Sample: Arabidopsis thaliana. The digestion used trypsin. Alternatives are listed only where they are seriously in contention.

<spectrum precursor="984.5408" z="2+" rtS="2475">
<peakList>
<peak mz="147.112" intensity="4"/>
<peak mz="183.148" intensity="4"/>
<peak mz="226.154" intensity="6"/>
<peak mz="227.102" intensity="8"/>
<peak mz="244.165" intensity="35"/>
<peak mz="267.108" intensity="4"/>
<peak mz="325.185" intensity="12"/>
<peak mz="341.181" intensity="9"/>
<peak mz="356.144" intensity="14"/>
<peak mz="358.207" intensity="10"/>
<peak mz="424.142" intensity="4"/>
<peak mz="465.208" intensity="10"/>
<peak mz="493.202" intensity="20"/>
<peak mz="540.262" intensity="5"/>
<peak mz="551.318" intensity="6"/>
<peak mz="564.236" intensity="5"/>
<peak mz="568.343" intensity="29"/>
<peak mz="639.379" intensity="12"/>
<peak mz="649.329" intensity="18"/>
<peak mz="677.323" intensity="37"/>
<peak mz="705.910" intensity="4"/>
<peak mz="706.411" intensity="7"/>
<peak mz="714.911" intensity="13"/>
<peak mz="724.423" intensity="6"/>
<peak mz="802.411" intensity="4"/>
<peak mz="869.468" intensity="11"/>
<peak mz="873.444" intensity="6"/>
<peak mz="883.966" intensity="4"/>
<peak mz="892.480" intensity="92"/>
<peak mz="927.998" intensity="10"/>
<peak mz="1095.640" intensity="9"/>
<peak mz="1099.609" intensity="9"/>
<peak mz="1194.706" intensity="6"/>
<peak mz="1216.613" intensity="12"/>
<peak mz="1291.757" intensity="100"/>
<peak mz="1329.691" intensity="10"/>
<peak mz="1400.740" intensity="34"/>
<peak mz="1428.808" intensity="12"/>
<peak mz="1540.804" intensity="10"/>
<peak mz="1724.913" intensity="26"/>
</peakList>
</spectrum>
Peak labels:
- 147.112: y1
- 226.154: y2-H2O
- 227.102: internal-PE
- 244.165: y2
- 267.108: internal-EH
- 325.185: internal-PLN
- 341.181: y3-NH3
- 356.144: internal-PEE
- 358.207: y3
- 493.202: internal-PEEH
- 540.262: b5
- 551.318: y5-NH3
- 568.343: y5
- 639.379: y6
- 649.329: a6
- 677.323: b6
- 705.910: y13-H2O++
- 706.411: y13-H2O++ M+1
- 714.911: y13++
- 869.468: y8
- 873.444: b8
- 883.966: y16-NH3++
- 892.480: y16++
- 927.998: y17++
- 1095.640: y10
- 1099.609: b10
- 1194.706: y11
- 1291.757: y12
- 1329.691: b12
- 1400.740: b13
- 1428.808: y13
- 1724.913: b16
Shortlist:
#1 IAPEEHPVLLTEAPLNPK | very strong, 99%
Calculated monoisotopic mass: 1967.0728 Da | Intensity explained: 91% | Cleavages seen: 12 of 17 | Observed mass: 1967.067 Da